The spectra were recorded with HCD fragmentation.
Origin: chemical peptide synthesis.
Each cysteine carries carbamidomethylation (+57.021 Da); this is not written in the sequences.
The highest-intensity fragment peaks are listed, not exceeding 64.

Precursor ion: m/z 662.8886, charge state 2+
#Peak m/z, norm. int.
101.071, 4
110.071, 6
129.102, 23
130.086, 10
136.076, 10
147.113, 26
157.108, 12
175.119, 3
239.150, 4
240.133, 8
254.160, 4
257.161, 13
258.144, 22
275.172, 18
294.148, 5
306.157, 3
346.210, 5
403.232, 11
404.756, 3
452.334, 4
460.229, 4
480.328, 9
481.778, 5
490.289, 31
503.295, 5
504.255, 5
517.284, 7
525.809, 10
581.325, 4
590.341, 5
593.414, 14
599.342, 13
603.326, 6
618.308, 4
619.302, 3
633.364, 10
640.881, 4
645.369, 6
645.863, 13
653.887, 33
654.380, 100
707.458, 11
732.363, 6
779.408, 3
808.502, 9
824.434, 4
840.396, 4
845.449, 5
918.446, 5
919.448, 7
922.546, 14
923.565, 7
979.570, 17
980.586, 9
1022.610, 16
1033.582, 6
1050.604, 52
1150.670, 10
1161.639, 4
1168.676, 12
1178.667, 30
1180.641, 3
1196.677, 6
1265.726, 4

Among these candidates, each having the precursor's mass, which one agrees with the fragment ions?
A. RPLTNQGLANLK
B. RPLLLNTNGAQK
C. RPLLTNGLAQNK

It is B, RPLLLNTNGAQK. Matched ions (b and y): 4 for A, 19 for B and 6 for C.

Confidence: 99%
Peaks accounted for: imm. Q 101.071 | y1-H2O 129.102 | y1-NH3 130.086 | y1 147.113 | b2 254.160 | y2-H2O 257.161 | y2-NH3 258.144 | y2 275.172 | y3 346.210 | y4 403.232 | b7^2 404.756 | a4 452.334 | b4 480.328 | b9-NH3^2 481.778 | b9^2 490.289 | b10^2 525.809 | b11-NH3^2 581.325 | b5 593.414 | p-H2O^2 653.887 | p-NH3^2 654.380 | b6 707.458 | y7 732.363 | b7 808.502 | y8 845.449 | b8 922.546 | b9 979.570 | a10 1022.610 | b10-NH3 1033.582 | b10 1050.604 | y11-H2O 1150.670 | b11-NH3 1161.639 | y11 1168.676 | b11 1178.667